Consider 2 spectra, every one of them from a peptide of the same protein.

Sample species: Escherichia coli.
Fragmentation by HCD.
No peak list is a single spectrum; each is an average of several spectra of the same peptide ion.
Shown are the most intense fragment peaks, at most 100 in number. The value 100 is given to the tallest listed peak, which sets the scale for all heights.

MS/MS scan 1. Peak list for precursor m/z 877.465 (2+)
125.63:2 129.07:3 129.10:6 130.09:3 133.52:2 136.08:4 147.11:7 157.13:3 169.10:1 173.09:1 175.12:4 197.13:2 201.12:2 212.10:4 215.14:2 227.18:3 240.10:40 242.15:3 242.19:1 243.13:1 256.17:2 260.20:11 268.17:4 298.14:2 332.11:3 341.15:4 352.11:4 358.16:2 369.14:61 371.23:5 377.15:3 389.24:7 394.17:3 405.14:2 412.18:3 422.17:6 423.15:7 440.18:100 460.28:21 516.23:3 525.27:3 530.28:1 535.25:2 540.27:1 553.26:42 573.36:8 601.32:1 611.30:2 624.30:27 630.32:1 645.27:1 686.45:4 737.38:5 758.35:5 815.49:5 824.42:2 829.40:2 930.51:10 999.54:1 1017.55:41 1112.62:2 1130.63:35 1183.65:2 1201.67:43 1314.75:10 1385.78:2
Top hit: Q(-17.03)QEALALSDELIAELK
Confidence in the match: very high, 99%
Labelled peaks: {"440.18": "b4", "369.14": "b3", "1201.67": "y11", "553.26": "b5", "1017.55": "y9", "240.10": "b2", "1130.63": "y10", "624.30": "b6", "460.28": "y4", "260.20": "y2", "1314.75": "y12", "930.51": "y8", "573.36": "y5", "147.11": "y1", "423.15": "b4-NH3", "389.24": "y3", "129.10": "y1-H2O", "422.17": "b4-H2O", "815.49": "y7", "737.38": "b7", "371.23": "y3-H2O", "352.11": "b3-NH3", "212.10": "a2", "341.15": "a3", "686.45": "y6", "130.09": "y1-NH3", "412.18": "a4", "525.27": "a5", "227.18": "internal LI", "332.11": "internal SDE", "535.25": "b5-H2O", "1183.65": "y11-H2O", "201.12": "internal LS", "215.14": "internal EL-CO", "358.16": "internal DEL", "1385.78": "y13", "256.17": "internal ALA", "1112.62": "y10-H2O", "824.42": "b8", "243.13": "internal EL", "999.54": "y9-H2O", "242.19": "y2-H2O"}

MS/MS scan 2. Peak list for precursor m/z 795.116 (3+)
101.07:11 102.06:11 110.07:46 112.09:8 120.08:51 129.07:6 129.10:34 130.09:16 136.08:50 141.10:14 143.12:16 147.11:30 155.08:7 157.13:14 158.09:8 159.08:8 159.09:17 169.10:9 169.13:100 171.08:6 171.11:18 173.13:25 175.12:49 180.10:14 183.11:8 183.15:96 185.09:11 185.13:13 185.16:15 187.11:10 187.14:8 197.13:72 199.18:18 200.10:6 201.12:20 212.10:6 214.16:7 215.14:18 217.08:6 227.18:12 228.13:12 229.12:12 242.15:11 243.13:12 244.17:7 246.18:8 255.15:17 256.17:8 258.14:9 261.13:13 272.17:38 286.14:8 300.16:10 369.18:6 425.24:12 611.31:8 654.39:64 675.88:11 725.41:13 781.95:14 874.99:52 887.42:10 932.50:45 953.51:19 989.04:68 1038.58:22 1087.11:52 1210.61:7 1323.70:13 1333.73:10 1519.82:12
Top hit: PIPVLDGELVGALRPSDAPLTPR
Confidence in the match: very high, 99%
Labelled peaks: {"183.15": "a2", "989.04": "y19(2+)", "654.39": "y6", "1087.11": "y21(2+)", "874.99": "y17(2+)", "175.12": "y1", "932.50": "y18(2+)", "272.17": "y2", "1038.58": "y20(2+)", "953.51": "y9", "255.15": "y2-NH3", "781.95": "y15(2+)", "725.41": "y14(2+)", "228.13": "internal VGA", "425.24": "internal PVLD", "242.15": "internal GAL", "675.88": "y13(2+)", "102.06": "imm(E)", "1333.73": "y13-NH3", "300.16": "internal GEL", "112.09": "imm(R-NH3)", "286.14": "internal LDG", "158.09": "y1-NH3", "611.31": "internal PVLDGE"}

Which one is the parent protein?
FMN-dependent NADH:quinone oxidoreductase (azoR, P41407).

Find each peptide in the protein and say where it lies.
PIPVLDGELVGALRPSDAPLTPR (47-69), QQEALALSDELIAELK (70-85).

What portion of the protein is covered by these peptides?
39 of 201 residues covered (19%).